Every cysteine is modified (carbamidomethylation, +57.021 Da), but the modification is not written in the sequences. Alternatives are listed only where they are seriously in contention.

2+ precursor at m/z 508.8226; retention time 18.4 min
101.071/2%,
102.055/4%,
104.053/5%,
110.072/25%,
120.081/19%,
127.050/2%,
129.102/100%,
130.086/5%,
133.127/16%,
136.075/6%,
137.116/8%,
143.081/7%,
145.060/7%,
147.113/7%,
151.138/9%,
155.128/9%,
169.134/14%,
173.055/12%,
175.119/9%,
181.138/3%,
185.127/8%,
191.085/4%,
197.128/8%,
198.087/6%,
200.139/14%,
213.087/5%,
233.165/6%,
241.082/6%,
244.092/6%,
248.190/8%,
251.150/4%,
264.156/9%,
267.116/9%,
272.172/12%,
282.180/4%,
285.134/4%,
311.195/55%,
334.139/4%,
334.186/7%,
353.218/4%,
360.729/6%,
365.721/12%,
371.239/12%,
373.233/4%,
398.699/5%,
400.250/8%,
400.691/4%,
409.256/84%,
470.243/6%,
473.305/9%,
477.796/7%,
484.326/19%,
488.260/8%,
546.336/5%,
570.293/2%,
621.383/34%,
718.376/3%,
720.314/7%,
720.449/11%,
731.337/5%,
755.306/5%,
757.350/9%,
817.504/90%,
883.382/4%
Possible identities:
* AKPVHLVPR, firm, 99%
PTMs: none
Calculated monoisotopic mass: 1015.6291 Da
Mass error: +1.5 ppm
Source protein: Epithelial-stromal interaction protein 1 (EPSTI1, Q96J88)
Residues: 100-108
Precursor neutral mass: 1015.631 Da
Fragment matches: 110.072 imm(H) | 169.134 internal PV-CO | 175.119 y1+ | 197.128 internal PV | 200.139 b2+ | 251.150 internal HL | 272.172 y2+ | 311.195 y5++ | 334.186 internal PVH | 360.729 y6++ | 371.239 y3+ | 409.256 y7++ | 473.305 y8++ | 484.326 y4+ | 546.336 internal PVHLV | 621.383 y5+ | 720.449 y6+ | 817.504 y7+

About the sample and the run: Sample organism: Homo sapiens. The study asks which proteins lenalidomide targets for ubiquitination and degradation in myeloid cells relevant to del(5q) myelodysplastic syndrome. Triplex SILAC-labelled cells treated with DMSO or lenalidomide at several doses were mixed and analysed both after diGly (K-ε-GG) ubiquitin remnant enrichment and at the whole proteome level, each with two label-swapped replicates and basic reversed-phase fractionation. Sample details: extract: whole proteome; method: triplex SILAC (light/medium/heavy), basic reversed-phase fractionation, Q Exactive; silac mix: light DMSO, medium lenalidomide 1 uM, heavy lenalidomide 10 uM; fraction: 02. Peptides were generated by digestion with trypsin. Fragmentation was done with HCD.